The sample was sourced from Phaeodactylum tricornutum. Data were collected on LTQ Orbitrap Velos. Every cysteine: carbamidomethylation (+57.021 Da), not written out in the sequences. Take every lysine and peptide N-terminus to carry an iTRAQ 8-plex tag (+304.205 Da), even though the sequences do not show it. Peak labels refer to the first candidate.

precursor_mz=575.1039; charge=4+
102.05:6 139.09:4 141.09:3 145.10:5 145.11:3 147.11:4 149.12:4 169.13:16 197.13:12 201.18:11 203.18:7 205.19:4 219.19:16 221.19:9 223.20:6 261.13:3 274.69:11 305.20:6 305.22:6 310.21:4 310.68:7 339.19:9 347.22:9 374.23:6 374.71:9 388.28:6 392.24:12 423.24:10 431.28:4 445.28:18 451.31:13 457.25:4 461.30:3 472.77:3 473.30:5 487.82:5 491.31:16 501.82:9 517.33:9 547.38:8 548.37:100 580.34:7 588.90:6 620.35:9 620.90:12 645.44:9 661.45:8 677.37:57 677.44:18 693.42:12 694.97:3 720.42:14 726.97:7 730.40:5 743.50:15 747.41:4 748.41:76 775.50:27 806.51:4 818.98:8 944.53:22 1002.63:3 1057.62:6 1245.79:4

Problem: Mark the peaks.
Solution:
y1 +K 451.31
y2 +P 548.37
y2^2+ 274.69
y3 +L 661.45
y4^2+ +K 547.38
y5^2+ +M[Oxidation] 620.90
y6^2+ +L 677.44
y7^2+ +V 726.97
y8^2+ +P 775.50
y8^3+ 517.33
b1 +S 392.24
b2 +V 491.31
b3 +E 620.35
b4 +G 677.37
b5 +A 748.41
b7 +PV 944.53
b8 +L 1057.62
b10^2+ +M[Oxidation]K 818.98
y5-64^2+ 588.90
y6-64^2+ 645.44
y7-64^2+ 694.97
y8-64^2+ 743.50
b2-18 473.30
b5-18 730.40
a5 720.42
internal PV-28 169.13
internal PV 197.13
internal LM[Oxidation] 261.13
internal PVL 310.21
internal PVLM[Oxidation] 457.25
internal M[Oxidation]K 580.34
internal LM[Oxidation]K 693.42
internal LM[Oxidation]KL 806.51
internal PVLM[Oxidation]KL 1002.63
Imm-E 102.05
cleaved tag 305.22

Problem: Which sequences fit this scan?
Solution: SVEGAPVLM[Oxidation]KLPK - 99%

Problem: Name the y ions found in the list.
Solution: y1, y2, y3, y4, y5, y6, y7 and y8.

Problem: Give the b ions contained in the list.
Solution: b1, b2, b3, b4, b5, b7, b8 and b10.

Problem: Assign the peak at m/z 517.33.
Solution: mz=517.33; ion=y8^3+; description=the last 8 residues (PVLMKLPK), charge 3+